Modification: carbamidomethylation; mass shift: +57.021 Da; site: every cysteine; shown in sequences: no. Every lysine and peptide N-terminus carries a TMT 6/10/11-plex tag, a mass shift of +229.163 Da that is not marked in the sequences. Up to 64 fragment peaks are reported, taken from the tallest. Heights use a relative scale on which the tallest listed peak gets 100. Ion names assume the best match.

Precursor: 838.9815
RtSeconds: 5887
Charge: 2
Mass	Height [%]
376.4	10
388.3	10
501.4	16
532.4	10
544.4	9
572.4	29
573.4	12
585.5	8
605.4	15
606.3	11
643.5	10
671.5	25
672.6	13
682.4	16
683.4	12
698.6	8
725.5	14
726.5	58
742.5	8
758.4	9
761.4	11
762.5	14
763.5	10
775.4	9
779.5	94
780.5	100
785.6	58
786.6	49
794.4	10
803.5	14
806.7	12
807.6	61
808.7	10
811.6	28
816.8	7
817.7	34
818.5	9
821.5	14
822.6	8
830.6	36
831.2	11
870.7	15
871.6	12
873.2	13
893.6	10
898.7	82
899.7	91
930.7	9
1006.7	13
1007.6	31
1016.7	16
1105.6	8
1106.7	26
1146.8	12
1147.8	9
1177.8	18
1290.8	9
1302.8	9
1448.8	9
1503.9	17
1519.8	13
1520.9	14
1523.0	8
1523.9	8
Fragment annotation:
* 779.5 = y7
* 898.7 = b7
* 785.6 = b6
* 572.4 = b4
* 671.5 = b5
* 682.4 = y6
* 501.4 = b3
* 870.7 = a7
* 762.5 = y7-NH3
* 1006.7 = y9
* 672.6 = b5 iso1
* 573.4 = b4 iso1
* 761.4 = y7-H2O
* 388.3 = b2
* 643.5 = a5
* 544.4 = a4
* 585.5 = y5
* 1105.6 = y10
Top hit: GTLAVNIPPPPTDR (prob. 0.99)
Chemical formula: C72[13C]4H126N19[15N]O22
Theoretical neutral mass: 1675.9460 Da
Protein match: Testis-expressed protein 2 (TEX2, Q8IWB9)
Residues whose order the peaks leave open: G1-T2, P10-R14

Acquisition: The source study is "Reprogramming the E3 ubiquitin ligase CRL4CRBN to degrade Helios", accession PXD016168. Sample source (organism): Homo sapiens. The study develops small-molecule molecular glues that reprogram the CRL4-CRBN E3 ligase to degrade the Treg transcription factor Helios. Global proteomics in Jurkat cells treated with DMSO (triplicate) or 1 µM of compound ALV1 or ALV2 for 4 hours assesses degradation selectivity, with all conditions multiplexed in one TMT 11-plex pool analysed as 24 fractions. Recorded for this sample: run type: fraction series; strain: Jurkat; material: cells; health: T-cell acute lymphoblastic leukemia cell line; time: 4 hours; tmt channels: vehicle (DMSO) x3, ALV1 1 µM, ALV2 1 µM; fraction: 17. For digestion, trypsin was used. Instrument: Orbitrap Fusion Lumos; fragmentation: CID. MS2 resolution: low (0.5 m/z tolerance).